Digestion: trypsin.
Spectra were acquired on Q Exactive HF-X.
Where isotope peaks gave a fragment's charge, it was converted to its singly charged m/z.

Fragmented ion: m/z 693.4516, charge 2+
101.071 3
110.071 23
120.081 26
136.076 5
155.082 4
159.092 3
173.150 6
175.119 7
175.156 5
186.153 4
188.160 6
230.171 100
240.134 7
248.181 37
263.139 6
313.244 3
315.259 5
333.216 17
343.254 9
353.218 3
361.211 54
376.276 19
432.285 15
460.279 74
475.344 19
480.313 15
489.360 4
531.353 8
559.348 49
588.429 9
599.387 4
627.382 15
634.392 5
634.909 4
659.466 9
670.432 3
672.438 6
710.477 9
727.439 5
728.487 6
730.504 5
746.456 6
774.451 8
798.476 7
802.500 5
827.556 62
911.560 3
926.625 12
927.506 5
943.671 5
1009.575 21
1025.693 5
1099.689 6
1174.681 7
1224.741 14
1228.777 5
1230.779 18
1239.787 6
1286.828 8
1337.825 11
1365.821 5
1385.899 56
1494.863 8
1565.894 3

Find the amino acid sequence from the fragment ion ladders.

A precursor at m/z 693.4516 with charge 2+ means a neutral mass of 1384.889 Da.

y fragments, read from the C-terminus, starting with one water and one proton (19.018):
y2 475.344: +456.326 = maybe K(+229.16) + V; order not shown
y3 588.429: +113.085 = L/I
y4 659.466: +71.037 = A
y5 730.504: +71.038 = A
y6 827.556: +97.052 = P
y7 926.625: +99.069 = V
y8 1025.693: +99.068 = V
From the last y ion to the whole peptide (MH+): 360.20 = M with the terminal +229.16

b ladder as read from the N-terminus, with a proton (1.007) as the base:
b1 361.211: +360.204 = M with the terminal +229.16
b2 460.279: +99.068 = V
b3 559.348: +99.069 = V
b5 727.439: +168.091 = maybe A + P; order not shown
b6 798.476: +71.037 = A
b7 911.560: +113.084 = L/I
Step from the last b ion to MH+ less water: 456.33 = maybe K(+229.16) + V; order not shown

From these steps alone: [TMT6plex]-MVVPAAL[456.326 Da]. Any L could be I.

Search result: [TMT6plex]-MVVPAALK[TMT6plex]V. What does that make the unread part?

456.326 Da is K[TMT6plex]V, whose residues add up to 456.326.
Total: 1384.888 Da calculated, 1384.889 Da from the precursor.

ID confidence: very strong, 99%
Matched peaks:
230.171  tag ion
460.279  b2
827.556  y6
1385.899  precursor
361.211  b1
559.348  b3
475.344  y2
333.216  a1
432.285  a2
926.625  y7
710.477  int PAALK[TMT6plex]
659.466  y4
588.429  y3
531.353  a3
798.476  b6
240.134  int PAA
1025.693  y8
727.439  b5
730.504  y5
634.909  b8^2
911.560  b7
353.218  int PAAL